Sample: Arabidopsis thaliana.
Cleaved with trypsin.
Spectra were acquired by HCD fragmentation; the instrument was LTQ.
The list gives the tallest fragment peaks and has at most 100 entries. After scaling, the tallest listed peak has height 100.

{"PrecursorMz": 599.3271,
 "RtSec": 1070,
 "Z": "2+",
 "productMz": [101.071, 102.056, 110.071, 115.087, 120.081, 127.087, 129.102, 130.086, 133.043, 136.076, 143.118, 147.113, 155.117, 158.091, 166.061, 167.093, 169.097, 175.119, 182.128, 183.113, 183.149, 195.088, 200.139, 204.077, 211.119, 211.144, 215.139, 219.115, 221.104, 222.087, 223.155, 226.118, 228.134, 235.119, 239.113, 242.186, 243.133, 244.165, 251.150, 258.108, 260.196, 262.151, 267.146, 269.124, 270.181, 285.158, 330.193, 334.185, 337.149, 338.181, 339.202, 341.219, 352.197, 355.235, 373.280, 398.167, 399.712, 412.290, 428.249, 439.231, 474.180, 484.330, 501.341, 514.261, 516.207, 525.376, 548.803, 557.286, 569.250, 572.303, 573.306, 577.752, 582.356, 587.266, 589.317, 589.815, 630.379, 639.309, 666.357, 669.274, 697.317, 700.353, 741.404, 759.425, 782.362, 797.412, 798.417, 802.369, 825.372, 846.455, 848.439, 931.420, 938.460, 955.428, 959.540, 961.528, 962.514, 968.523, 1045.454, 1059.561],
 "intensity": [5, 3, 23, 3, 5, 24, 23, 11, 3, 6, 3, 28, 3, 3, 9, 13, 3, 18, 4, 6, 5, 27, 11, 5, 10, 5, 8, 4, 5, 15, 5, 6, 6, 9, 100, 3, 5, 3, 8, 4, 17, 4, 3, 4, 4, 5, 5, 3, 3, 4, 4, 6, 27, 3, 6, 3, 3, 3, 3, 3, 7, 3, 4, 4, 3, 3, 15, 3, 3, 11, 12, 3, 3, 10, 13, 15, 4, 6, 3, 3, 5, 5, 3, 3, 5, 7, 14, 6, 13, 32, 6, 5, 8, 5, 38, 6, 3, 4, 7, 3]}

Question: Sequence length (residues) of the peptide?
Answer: It contains 10 residues.

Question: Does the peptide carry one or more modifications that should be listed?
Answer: No reportable modification.

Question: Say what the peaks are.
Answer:
- y1, 147.11
- y2, 260.20
- y3, 373.28
- y4, 501.34
- y5, 630.38
- y6, 759.43
- y7, 846.46
- y8, 959.54
- y9++, 548.80
- b2, 239.11
- b3, 352.20
- b4, 439.23
- b6, 697.32
- b7, 825.37
- b8, 938.46
- y1-H2O, 129.10
- y1-NH3, 130.09
- y2-H2O, 242.19
- b2-H2O, 221.10
- b3-H2O, 334.19
- a2, 211.12
- int. HI-CO, 223.16
- int. HI, 251.15
- int. EQ, 258.11
- int. HIS, 338.18
- int. QIL, 355.24
- int. SEEQ, 474.18
- immonium Q, 101.07
- immonium E, 102.06
- immonium H, 110.07

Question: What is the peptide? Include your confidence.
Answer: THISEEQILK [almost certain]

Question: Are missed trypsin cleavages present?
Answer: Missed cleavages: none.

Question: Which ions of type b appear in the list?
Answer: b2, b3, b4, b6, b7 and b8.

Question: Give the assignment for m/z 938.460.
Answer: What appears at m/z 938.460 is b8, namely the first 8 residues (THISEEQI), charge 1+.